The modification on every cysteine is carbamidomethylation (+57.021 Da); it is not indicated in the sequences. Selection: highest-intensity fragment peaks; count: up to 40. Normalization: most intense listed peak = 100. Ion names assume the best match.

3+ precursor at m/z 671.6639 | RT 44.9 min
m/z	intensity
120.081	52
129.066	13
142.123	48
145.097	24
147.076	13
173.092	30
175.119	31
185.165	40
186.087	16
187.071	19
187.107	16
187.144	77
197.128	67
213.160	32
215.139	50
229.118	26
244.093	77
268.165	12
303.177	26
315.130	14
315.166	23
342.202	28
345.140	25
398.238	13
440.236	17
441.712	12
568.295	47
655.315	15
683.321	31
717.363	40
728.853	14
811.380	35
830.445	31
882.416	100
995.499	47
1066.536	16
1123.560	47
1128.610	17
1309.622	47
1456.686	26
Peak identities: 175.119 is y1; 303.177 is y2; 440.236 is y3; 568.295 is y4; 683.321 is y5; 811.380 is y6; 882.416 is y7; 441.712 is y7++; 995.499 is y8; 1066.536 is y9; 1123.560 is y10; 1309.622 is y12; 655.315 is y12++; 1456.686 is y13; 728.853 is y13++; 215.139 is b2; 197.128 is b2-H2O; 268.165 is b3-H2O; 187.144 is a2; 129.066 is int. AG; 145.097 is int. TA-CO; 173.092 is int. TA; 187.071 is int. GE; 244.093 is int. QD; 315.130 is int. AQD; 345.140 is int. TAGD; 120.081 is imm(F)
Leading candidate: ITAGDVFGEGAIAQDQHQR
Assignment confidence: 0.99
Formula: C85H133N27O30
Theoretical neutral mass: 2011.9712 Da
Precursor mass error: -0.6 ppm
Matched intensity: 74%
Cleavages seen: 13 of 18
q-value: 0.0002
Source protein: Cyclic nucleotide-binding domain (cNMP-BD) protein (Synpcc7942_1957, Q54777)
Protein's organism: Synechococcus elongatus
Observed mass: 2011.970 Da
Order not fixed by the main ion series: I1-T2, A3-V6, G8-E9

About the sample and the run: Organism(s): Synechococcus elongatus PCC 7942 = FACHB-805. The proteins were cleaved with trypsin. The instrument in this experiment was Q Exactive.